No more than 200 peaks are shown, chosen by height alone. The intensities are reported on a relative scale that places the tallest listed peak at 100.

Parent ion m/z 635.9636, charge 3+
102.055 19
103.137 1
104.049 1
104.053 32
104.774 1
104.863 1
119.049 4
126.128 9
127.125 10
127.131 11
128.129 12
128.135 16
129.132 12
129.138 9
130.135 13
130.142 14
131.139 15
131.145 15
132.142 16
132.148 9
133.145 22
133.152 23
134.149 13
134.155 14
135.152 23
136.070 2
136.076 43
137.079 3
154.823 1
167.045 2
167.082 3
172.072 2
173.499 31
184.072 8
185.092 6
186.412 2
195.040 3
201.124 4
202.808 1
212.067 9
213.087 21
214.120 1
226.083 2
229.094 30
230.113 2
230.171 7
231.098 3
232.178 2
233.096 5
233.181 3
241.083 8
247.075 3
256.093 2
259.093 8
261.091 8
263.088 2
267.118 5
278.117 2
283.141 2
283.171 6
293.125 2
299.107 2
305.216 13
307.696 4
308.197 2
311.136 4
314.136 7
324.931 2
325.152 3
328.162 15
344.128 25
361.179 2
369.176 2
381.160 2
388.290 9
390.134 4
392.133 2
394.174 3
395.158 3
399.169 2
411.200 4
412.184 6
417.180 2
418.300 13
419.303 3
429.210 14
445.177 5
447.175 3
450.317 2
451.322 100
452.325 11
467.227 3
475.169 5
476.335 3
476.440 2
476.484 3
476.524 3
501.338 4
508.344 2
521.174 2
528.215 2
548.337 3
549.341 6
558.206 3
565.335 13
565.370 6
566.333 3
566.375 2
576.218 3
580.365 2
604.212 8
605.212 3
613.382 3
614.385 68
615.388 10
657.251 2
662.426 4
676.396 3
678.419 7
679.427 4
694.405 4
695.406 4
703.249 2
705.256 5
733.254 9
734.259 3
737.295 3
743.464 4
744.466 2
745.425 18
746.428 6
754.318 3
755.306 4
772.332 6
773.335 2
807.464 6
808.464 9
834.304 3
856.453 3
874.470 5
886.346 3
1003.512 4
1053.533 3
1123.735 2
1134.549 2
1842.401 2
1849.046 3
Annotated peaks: imm(E) = 102.055 | imm(M) = 104.053 | reporter ion = 126.128 | reporter ion = 127.125 | reporter ion = 127.131 | reporter ion = 128.129 | reporter ion = 128.135 | reporter ion = 129.132 | reporter ion = 129.138 | reporter ion = 130.135 | reporter ion = 130.142 | reporter ion = 131.139 | reporter ion = 131.145 | reporter ion = 132.142 | reporter ion = 132.148 | reporter ion = 133.145 | reporter ion = 133.152 | reporter ion = 134.149 | reporter ion = 134.155 | reporter ion = 135.152 | imm(Y) = 136.076 | imm(Y) 13C = 137.079 | internal PD-CO = 185.092 | internal VT = 201.124 | b2-NH3 = 212.067 | internal PD = 213.087 | internal NV = 214.120 | b2 = 229.094 | internal EE-CO = 231.098 | internal ME-CO = 233.096 | internal EE-H2O = 241.083 | internal DM = 247.075 | internal EE = 259.093 | internal ME = 261.091 | internal MM = 263.088 | intact tag = 305.216 | y2++ = 307.696 | y2++ 13C = 308.197 | b3-NH3 = 311.136 | internal TPD = 314.136 | b3 = 328.162 | internal PDM = 344.128 | internal MEE = 390.134 | internal MME = 392.133 | b4-H2O = 411.200 | b4-NH3 = 412.184 | b4 = 429.210 | internal TPDM = 445.177 | y1 = 451.322 | y1 13C = 452.325 | internal PDMM = 475.169 | internal MMEE = 521.174 | internal PDMME = 604.212 | internal PDMME 13C = 605.212 | y2 = 614.385 | y2 13C = 615.388 | internal PDMMEE = 733.254 | internal PDMMEE 13C = 734.259 | y3 = 745.425 | y3 13C = 746.428 | b7-H2O = 754.318 | b7-NH3 = 755.306 | b7 = 772.332 | b7 13C = 773.335 | y4-H2O = 856.453 | y4 = 874.470 | b8-NH3 = 886.346 | y5 = 1003.512 | y6 = 1134.549
Rank 1: NNVTPDMMEEMYK(+304.21) - 99%
Modifications: a TMTpro tag on K13
Calculated mass: 1904.8643 Da
Precursor mass error: +2.4 ppm
Bonds covered: 9 of 12
From protein: Large ribosomal subunit protein uL18 (Rpl5, P47962)
Species: Mus musculus
Order taken from the database: P5-M7

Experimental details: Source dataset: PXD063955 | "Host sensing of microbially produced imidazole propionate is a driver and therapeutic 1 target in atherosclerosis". The sample was sourced from Mus musculus. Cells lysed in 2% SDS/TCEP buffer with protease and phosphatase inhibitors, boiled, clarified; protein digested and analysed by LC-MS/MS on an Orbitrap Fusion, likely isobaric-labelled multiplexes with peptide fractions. The peptides come from proteins digested with trypsin. Spectra from Orbitrap Fusion, fragmentation method HCD.